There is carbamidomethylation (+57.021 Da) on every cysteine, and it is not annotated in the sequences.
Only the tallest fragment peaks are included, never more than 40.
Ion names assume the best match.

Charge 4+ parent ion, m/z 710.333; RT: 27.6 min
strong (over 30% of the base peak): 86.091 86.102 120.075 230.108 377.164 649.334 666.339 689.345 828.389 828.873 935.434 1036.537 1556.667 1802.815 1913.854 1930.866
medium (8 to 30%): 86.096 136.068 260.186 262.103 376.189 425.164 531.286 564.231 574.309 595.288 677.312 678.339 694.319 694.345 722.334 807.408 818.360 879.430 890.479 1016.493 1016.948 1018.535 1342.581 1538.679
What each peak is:
y(5): 574.309
y(6) +D: 689.345
y(13): 1556.667
y(14)++ +V: 828.389
y(15) +F: 1802.815
y(16) +Q: 1930.866
b(5): 531.286
b(6) +Y: 694.345
b(9) +ITQ: 1036.537
y(13)-H2O: 1538.679
y(16)-NH3: 1913.854
b(6)-NH3: 677.312
b(8)-H2O: 890.479
b(9)-H2O: 1018.535
imm L/I: 86.096
Peptide call: VGIFNYITQFVNTHQEEEDENALK
ID confidence: very likely, 90%
Elemental formula: C126H188N32O43
Share of listed intensity explained: 42%
Cleavages seen: 8 of 23
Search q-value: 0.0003
Protein: L-glutamate gamma-semialdehyde dehydrogenase (BB413_01560, A0A2A6XG62)
Location: 953-976
Order not shown by the fragments: V1-N5, I7-T8, N12-E18, E20-K24

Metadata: Recorded for this sample: organism: Helicobacter pylori. Proteolysis: trypsin.